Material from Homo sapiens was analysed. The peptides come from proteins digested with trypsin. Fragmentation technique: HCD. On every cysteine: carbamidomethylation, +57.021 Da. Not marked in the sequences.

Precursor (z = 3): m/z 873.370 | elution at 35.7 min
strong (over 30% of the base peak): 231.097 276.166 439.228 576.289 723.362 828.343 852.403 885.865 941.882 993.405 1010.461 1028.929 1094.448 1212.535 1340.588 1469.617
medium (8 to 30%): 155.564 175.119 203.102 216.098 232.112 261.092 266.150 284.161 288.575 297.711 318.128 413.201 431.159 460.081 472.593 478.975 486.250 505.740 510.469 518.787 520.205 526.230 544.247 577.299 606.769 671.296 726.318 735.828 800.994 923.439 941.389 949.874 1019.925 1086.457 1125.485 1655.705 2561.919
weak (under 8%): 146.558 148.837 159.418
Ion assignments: 175.119 (y1) | 276.166 (y2) | 439.228 (y3) | 576.289 (y4) | 723.362 (y5) | 852.403 (y6) | 923.439 (y7) | 1010.461 (y8) | 505.740 (y8^2+) | 1125.485 (y9) | 1212.535 (y10) | 606.769 (y10^2+) | 1340.588 (y12) | 1469.617 (y13) | 1655.705 (y15) | 828.343 (y15^2+) | 885.865 (y16^2+) | 993.405 (y18^2+) | 1028.929 (y19^2+) | 1094.448 (y20^2+) | 726.318 (y13-H2O^2+) | 941.389 (y17-NH3^2+) | 1019.925 (y19-H2O^2+) | 284.161 (b3-H2O) | 413.201 (b4-H2O) | 544.247 (b5-H2O) | 203.102 (TE-CO internal) | 216.098 (SQ internal) | 231.097 (TE internal) | 261.092 (EM internal) | 318.128 (STE internal)
Best candidate: LSTEMASQDGEEGASDSAEFHYTR [99%]
Mods: none
Elemental formula: C107H160N30O45S
Explained intensity: 78%
Backbone bonds with an ion: 17 of 23
Source protein: Zinc finger and BTB domain-containing protein 43 (ZBTB43, O43298)
Protein positions: 206-229
Measured neutral mass: 2617.088 Da